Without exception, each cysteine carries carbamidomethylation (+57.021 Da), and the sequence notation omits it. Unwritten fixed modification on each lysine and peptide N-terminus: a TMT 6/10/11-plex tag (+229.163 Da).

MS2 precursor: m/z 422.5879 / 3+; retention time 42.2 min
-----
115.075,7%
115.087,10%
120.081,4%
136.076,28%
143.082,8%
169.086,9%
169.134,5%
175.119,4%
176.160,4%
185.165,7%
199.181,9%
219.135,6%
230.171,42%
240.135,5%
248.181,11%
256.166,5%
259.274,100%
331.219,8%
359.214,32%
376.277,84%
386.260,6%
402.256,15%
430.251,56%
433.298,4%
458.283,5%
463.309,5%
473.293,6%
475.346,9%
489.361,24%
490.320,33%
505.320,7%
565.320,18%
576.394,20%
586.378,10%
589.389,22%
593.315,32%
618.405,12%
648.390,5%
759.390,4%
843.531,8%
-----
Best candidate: EAYPSIK
Assignment confidence: 99%
Mods: only the fixed ones | Theoretical neutral mass: 1264.7433 Da | Explained intensity: 53% | Cleavages seen: 6 of 6 | Protein match: Cysteine synthase (cysK, P37887) | Observed mass: 1264.742 Da | Order not shown by the fragments: none
Interpreted peaks: 376.28 y1, 489.36 y2, 576.39 y3, 359.21 b1, 430.25 b2, 593.32 b3, 759.39 b5-18, 331.22 a1, 402.26 a2, 565.32 a3, 136.08 Y immonium, 230.17 tag ion

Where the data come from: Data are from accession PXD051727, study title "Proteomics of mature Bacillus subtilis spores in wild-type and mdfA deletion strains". Origin (species): Bacillus subtilis PY79. Experimental condition: strain: PY79; material: mature spores; extract: high pH reversed-phase peptide fraction; fraction: 3. The proteins underwent trypsin digestion. What were the spectra measured on? Orbitrap Fusion.